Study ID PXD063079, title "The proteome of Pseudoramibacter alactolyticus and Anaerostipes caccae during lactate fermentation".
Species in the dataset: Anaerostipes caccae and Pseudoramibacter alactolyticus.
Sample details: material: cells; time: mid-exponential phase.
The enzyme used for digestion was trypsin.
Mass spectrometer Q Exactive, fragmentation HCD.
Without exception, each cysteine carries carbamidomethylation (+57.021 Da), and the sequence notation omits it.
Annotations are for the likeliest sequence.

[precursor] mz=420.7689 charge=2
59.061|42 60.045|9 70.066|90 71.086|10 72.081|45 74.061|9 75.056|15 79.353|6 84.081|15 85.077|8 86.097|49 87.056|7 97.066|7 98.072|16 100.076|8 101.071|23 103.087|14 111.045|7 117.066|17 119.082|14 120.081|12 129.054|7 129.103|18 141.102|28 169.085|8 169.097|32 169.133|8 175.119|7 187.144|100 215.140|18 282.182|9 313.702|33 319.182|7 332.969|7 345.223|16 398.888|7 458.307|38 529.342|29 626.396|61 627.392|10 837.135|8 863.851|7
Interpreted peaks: 175.119 (y1 +R), 345.223 (y3 +LG), 458.307 (y4 +L), 529.342 (y5 +A), 626.396 (y6 +P), 313.702 (y6++), 215.140 (b2 +TL), 74.061 (a1), 187.144 (a2), 141.102 (int(PA-CO)), 169.097 (int(PA)), 282.182 (int(LPA)), 70.066 (imm P), 86.097 (imm L/I)
Best hit: TLPALLGR
Reliability: confident, 98%
Molecular formula: C38H69N11O10; Calculated mass: 839.5229 Da; Precursor error: +0.4 ppm; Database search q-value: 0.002; Protein: Putative 1,4-dihydroxy-2-naphthoate octaprenyltransferase (HMP0721_2475, E6MKD9); Taxon: Pseudoramibacter alactolyticus